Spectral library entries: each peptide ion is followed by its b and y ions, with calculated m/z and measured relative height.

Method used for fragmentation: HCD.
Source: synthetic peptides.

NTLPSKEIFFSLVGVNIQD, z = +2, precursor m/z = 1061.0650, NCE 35
m/z = 134.045 rel = 179 ann = y1
m/z = 216.098 rel = 999 ann = b2
m/z = 262.103 rel = 959 ann = y2
m/z = 329.182 rel = 490 ann = b3
m/z = 375.187 rel = 174 ann = y3
m/z = 770.404 rel = 307 ann = b7
m/z = 883.488 rel = 483 ann = b8
m/z = 1030.557 rel = 190 ann = b9
m/z = 1264.657 rel = 306 ann = b11
m/z = 1377.741 rel = 186 ann = b12

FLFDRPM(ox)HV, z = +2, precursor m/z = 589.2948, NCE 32
m/z = 118.086 rel = 94 ann = y1
m/z = 255.145 rel = 239 ann = y2
m/z = 261.160 rel = 526 ann = b2
m/z = 328.171 rel = 64 ann = y5++
m/z = 408.228 rel = 136 ann = b3
m/z = 459.219 rel = 136 ann = y7++
m/z = 515.761 rel = 210 ann = y8++
m/z = 530.755 rel = 136 ann = b8++
m/z = 655.334 rel = 131 ann = y5
m/z = 679.356 rel = 121 ann = b5
m/z = 770.361 rel = 227 ann = y6
m/z = 776.409 rel = 71 ann = b6
m/z = 917.430 rel = 999 ann = y7
m/z = 923.444 rel = 262 ann = b7
m/z = 1030.514 rel = 175 ann = y8
m/z = 1060.503 rel = 46 ann = b8

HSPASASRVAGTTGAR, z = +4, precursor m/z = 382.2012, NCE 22
m/z = 152.092 rel = 22 ann = y3++
m/z = 175.119 rel = 86 ann = y1
m/z = 202.616 rel = 178 ann = y4++
m/z = 225.098 rel = 394 ann = b2
m/z = 240.614 rel = 20 ann = b5++
m/z = 246.156 rel = 97 ann = y2
m/z = 303.178 rel = 999 ann = y3
m/z = 322.151 rel = 56 ann = b3
m/z = 378.539 rel = 29 ann = y12+++
m/z = 393.188 rel = 392 ann = b4
m/z = 397.699 rel = 76 ann = b8++
m/z = 404.225 rel = 475 ann = y4
m/z = 447.233 rel = 100 ann = b9++
m/z = 480.220 rel = 108 ann = b5
m/z = 482.752 rel = 88 ann = b10++
m/z = 488.270 rel = 431 ann = y10++
m/z = 511.262 rel = 355 ann = b11++
m/z = 523.789 rel = 396 ann = y11++
m/z = 561.786 rel = 307 ann = b12++
m/z = 562.294 rel = 194 ann = y6
m/z = 567.305 rel = 336 ann = y12++

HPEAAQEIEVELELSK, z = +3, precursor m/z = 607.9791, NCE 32
m/z = 147.113 rel = 55 ann = y1
m/z = 234.145 rel = 180 ann = y2
m/z = 235.119 rel = 151 ann = b2
m/z = 253.622 rel = 26 ann = b5++
m/z = 317.651 rel = 109 ann = b6++
m/z = 347.229 rel = 185 ann = y3
m/z = 364.162 rel = 27 ann = b3
m/z = 382.172 rel = 195 ann = b7++
m/z = 409.237 rel = 22 ann = y7++
m/z = 435.199 rel = 109 ann = b4
m/z = 438.714 rel = 59 ann = b8++
m/z = 476.271 rel = 187 ann = y4
m/z = 503.235 rel = 62 ann = b9++
m/z = 506.236 rel = 318 ann = b5
m/z = 530.300 rel = 6 ann = y9++
m/z = 552.770 rel = 22 ann = b10++
m/z = 589.356 rel = 280 ann = y5
m/z = 617.291 rel = 31 ann = b11++
m/z = 634.294 rel = 367 ann = b6
m/z = 718.398 rel = 377 ann = y6
m/z = 763.337 rel = 999 ann = b7
m/z = 817.467 rel = 472 ann = y7
m/z = 876.421 rel = 152 ann = b8
m/z = 946.509 rel = 551 ann = y8
m/z = 1005.464 rel = 178 ann = b9
m/z = 1059.593 rel = 74 ann = y9
m/z = 1104.532 rel = 12 ann = b10
m/z = 1188.636 rel = 29 ann = y10
m/z = 1233.575 rel = 17 ann = b11

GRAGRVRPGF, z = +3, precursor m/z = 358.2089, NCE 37
m/z = 166.086 rel = 719 ann = y1
m/z = 214.130 rel = 444 ann = b2
m/z = 249.648 rel = 922 ann = b5++
m/z = 299.183 rel = 158 ann = b6++
m/z = 320.160 rel = 406 ann = y3
m/z = 342.188 rel = 409 ann = b4
m/z = 394.730 rel = 285 ann = y7++
m/z = 430.248 rel = 999 ann = y8++
m/z = 476.262 rel = 330 ann = y4
m/z = 575.330 rel = 537 ann = y5
m/z = 597.358 rel = 236 ann = b6

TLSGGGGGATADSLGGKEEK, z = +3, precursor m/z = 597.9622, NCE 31
m/z = 147.113 rel = 50 ann = y1
m/z = 215.139 rel = 303 ann = b2
m/z = 276.155 rel = 55 ann = y2
m/z = 302.171 rel = 40 ann = b3
m/z = 405.198 rel = 20 ann = y3
m/z = 424.230 rel = 17 ann = y8++
m/z = 517.262 rel = 20 ann = y10++
m/z = 567.786 rel = 38 ann = y11++
m/z = 590.314 rel = 36 ann = y5
m/z = 603.304 rel = 28 ann = y12++
m/z = 631.815 rel = 46 ann = y13++
m/z = 647.336 rel = 124 ann = y6
m/z = 660.326 rel = 65 ann = y14++
m/z = 688.836 rel = 100 ann = y15++
m/z = 717.347 rel = 135 ann = y16++
m/z = 745.858 rel = 217 ann = y17++
m/z = 760.420 rel = 34 ann = y7
m/z = 789.374 rel = 999 ann = y18++
m/z = 847.452 rel = 72 ann = y8
m/z = 962.479 rel = 73 ann = y9
m/z = 1033.516 rel = 63 ann = y10
m/z = 1134.564 rel = 87 ann = y11
m/z = 1262.622 rel = 13 ann = y13

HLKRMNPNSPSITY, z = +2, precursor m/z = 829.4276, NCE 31
m/z = 182.081 rel = 159 ann = y1
m/z = 251.150 rel = 752 ann = b2
m/z = 283.129 rel = 469 ann = y2
m/z = 379.245 rel = 37 ann = b3
m/z = 396.213 rel = 38 ann = y3
m/z = 439.245 rel = 35 ann = b7++
m/z = 496.266 rel = 166 ann = b8++
m/z = 535.346 rel = 102 ann = b4
m/z = 539.782 rel = 552 ann = b9++
m/z = 580.298 rel = 400 ann = y5
m/z = 588.309 rel = 261 ann = b10++
m/z = 631.825 rel = 999 ann = b11++
m/z = 666.387 rel = 112 ann = b5
m/z = 667.330 rel = 67 ann = y6
m/z = 688.367 rel = 727 ann = b12++
m/z = 738.891 rel = 492 ann = b13++
m/z = 760.898 rel = 27 ann = y13++
m/z = 780.430 rel = 572 ann = b6
m/z = 877.482 rel = 41 ann = b7
m/z = 878.425 rel = 94 ann = y8
m/z = 991.525 rel = 264 ann = b8
m/z = 1078.557 rel = 274 ann = b9
m/z = 1262.642 rel = 73 ann = b11
m/z = 1279.610 rel = 64 ann = y11
m/z = 1375.726 rel = 94 ann = b12
m/z = 1407.705 rel = 235 ann = y12
m/z = 1520.789 rel = 68 ann = y13

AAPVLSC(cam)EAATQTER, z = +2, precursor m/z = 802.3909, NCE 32
m/z = 175.119 rel = 113 ann = y1
m/z = 240.134 rel = 193 ann = b3
m/z = 339.203 rel = 174 ann = b4
m/z = 405.209 rel = 89 ann = y3
m/z = 452.287 rel = 101 ann = b5
m/z = 533.268 rel = 54 ann = y4
m/z = 634.315 rel = 190 ann = y5
m/z = 705.353 rel = 188 ann = y6
m/z = 731.354 rel = 487 ann = y13++
m/z = 766.872 rel = 52 ann = y14++
m/z = 776.390 rel = 232 ann = y7
m/z = 905.432 rel = 207 ann = y8
m/z = 1065.463 rel = 355 ann = y9
m/z = 1152.495 rel = 999 ann = y10
m/z = 1265.579 rel = 599 ann = y11
m/z = 1364.647 rel = 112 ann = y12
m/z = 1461.700 rel = 53 ann = y13

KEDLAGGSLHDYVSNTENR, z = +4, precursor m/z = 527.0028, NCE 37
m/z = 175.119 rel = 121 ann = y1
m/z = 258.145 rel = 62 ann = b2
m/z = 260.130 rel = 36 ann = y4++
m/z = 279.150 rel = 12 ann = b5++
m/z = 289.162 rel = 368 ann = y2
m/z = 307.661 rel = 13 ann = b6++
m/z = 373.172 rel = 109 ann = b3
m/z = 418.204 rel = 324 ann = y3
m/z = 486.256 rel = 202 ann = b4
m/z = 504.759 rel = 93 ann = b10++
m/z = 519.252 rel = 303 ann = y4
m/z = 549.247 rel = 8 ann = y9++
m/z = 557.293 rel = 65 ann = b5
m/z = 562.273 rel = 999 ann = b11++
m/z = 563.269 rel = 183 ann = b16+++
m/z = 606.283 rel = 6 ann = b17+++
m/z = 614.314 rel = 19 ann = b6
m/z = 617.776 rel = 16 ann = y10++
m/z = 633.295 rel = 150 ann = y5
m/z = 643.804 rel = 271 ann = b12++
m/z = 644.297 rel = 209 ann = b18+++
m/z = 671.336 rel = 38 ann = b7
m/z = 674.318 rel = 10 ann = y11++
m/z = 693.338 rel = 50 ann = b13++
m/z = 720.327 rel = 134 ann = y6
m/z = 736.854 rel = 15 ann = b14++
m/z = 758.368 rel = 45 ann = b8
m/z = 774.856 rel = 14 ann = y14++
m/z = 793.876 rel = 6 ann = b15++
m/z = 819.396 rel = 12 ann = y7
m/z = 871.452 rel = 85 ann = b9
m/z = 982.459 rel = 8 ann = y8
m/z = 1008.511 rel = 22 ann = b10
m/z = 1097.486 rel = 12 ann = y9
m/z = 1123.538 rel = 19 ann = b11

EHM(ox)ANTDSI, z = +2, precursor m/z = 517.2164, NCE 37
m/z = 110.071 rel = 397 ann = H immonium
m/z = 132.102 rel = 999 ann = y1
m/z = 219.134 rel = 801 ann = y2
m/z = 267.109 rel = 799 ann = b2
m/z = 414.144 rel = 553 ann = b3
m/z = 485.181 rel = 310 ann = b4